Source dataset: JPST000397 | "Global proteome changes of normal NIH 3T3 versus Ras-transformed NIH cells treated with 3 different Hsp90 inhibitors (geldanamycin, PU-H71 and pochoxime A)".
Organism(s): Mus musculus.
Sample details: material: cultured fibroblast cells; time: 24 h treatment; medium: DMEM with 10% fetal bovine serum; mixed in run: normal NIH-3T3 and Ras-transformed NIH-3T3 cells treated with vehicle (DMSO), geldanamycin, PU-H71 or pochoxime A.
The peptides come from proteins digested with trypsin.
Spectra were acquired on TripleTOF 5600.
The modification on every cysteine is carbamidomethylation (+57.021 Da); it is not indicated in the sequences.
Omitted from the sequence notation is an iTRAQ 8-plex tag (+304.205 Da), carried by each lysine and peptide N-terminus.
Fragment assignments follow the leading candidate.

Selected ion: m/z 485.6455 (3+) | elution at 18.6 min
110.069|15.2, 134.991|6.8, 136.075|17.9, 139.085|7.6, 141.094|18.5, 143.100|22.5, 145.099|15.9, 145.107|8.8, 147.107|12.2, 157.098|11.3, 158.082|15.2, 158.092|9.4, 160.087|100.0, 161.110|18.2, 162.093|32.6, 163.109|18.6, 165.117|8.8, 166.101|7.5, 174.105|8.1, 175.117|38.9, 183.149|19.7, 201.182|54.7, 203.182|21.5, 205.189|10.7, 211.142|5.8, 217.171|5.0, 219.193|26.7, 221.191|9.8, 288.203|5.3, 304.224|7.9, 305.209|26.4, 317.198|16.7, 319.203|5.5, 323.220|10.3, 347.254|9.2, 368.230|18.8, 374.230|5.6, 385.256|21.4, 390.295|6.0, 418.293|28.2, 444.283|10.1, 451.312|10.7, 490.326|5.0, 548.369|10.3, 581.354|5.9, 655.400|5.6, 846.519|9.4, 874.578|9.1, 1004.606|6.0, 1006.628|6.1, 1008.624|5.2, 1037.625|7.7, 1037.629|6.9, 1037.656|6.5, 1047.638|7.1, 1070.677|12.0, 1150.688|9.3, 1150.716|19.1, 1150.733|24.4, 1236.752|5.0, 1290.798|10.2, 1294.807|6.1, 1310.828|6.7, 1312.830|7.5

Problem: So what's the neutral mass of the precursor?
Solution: 1453.915 Da, i.e. (m/z − 1.00728) × 3.

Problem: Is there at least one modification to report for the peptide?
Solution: No modification to report.

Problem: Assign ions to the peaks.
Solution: 175.117 (y1 +R), 288.203 (y2 +I), 385.256 (y3 +P), 874.578 (y5 +GK), 1037.629 (y6 +Y), 418.293 (b1 +L), 581.354 (b2 +Y), 1070.677 (b4 +GK), 158.092 (y1-NH3), 368.230 (y3-NH3), 1150.716 (b5-NH3), 390.295 (a1), 136.075 (imm(Y)), 305.209 (tag ion)

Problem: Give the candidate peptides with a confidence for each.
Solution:
  LYGKPIR	probable

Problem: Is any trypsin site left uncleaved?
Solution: No site was missed.

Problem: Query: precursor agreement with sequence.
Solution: m/z (calc) = 485.6483; error = -5.7 ppm.

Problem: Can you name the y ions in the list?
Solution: y1, y2, y3, y5 and y6.